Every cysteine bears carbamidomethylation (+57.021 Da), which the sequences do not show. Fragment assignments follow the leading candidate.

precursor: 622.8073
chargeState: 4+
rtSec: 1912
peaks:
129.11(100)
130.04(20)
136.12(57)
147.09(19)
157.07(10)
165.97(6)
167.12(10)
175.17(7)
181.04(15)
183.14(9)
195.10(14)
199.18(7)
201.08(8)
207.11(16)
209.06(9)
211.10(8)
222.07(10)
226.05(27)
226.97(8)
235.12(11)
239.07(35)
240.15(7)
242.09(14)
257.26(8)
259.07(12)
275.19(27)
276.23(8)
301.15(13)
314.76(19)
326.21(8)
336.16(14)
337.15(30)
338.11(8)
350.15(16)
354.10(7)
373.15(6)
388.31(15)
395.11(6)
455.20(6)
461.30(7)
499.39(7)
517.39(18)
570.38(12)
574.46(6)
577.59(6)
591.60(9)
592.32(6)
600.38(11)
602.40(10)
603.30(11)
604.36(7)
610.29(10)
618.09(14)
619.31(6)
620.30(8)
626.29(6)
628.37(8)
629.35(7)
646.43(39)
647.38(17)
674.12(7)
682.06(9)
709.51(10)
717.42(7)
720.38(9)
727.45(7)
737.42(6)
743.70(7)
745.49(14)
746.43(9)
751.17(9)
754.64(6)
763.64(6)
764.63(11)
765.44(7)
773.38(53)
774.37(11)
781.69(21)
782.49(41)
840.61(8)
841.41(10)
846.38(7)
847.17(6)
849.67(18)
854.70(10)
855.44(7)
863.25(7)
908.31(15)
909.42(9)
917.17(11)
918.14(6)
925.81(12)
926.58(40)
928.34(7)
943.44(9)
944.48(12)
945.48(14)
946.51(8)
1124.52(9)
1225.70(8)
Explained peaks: 147.09 [y1+ +K], 275.19 [y2+ +K], 388.31 [y3+ +I], 517.39 [y4+ +E], 646.43 [y5+ +E], 745.49 [y6+ +V], 1124.52 [y9+ +TDY], 1225.70 [y10+ +T], 682.06 [y11++ +H], 301.15 [b3+ +ENG], 129.11 [y1-H2O+], 257.26 [y2-H2O+], 499.39 [y4-H2O+], 628.37 [y5-H2O+], 727.45 [y6-H2O+], 226.05 [b2-H2O+], 620.30 [b6-H2O+], 717.42 [b7-H2O+], 945.48 [b9-H2O+], 610.29 [a6+], 136.12 [imm Y], 647.38 [y5+ 13C], 946.51 [b9-H2O+ 13C]
Candidate sequences:
- ENGVTHPIDYHTTDYVEEIKK (99%)
Modified residues: none; Formula: C110H166N28O38; Mass error: +3.3 ppm; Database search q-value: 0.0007; Neutral mass: 2487.200 Da; Order taken from the database: E1-G3, V4-Y10, T13-Y15

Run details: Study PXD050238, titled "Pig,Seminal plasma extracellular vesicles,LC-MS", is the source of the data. Derived from Sus scrofa domesticus. Recorded for this sample: strain: Yorkshire; material: seminal plasma extracellular vesicles; extract: ultracentrifugation-isolated vesicles, urea lysis, FASP trypsin digest. Protease used: trypsin. The instrument in this experiment was Orbitrap Fusion; ions were fragmented by HCD. Fragment masses are of low resolution, good to about 0.5 m/z.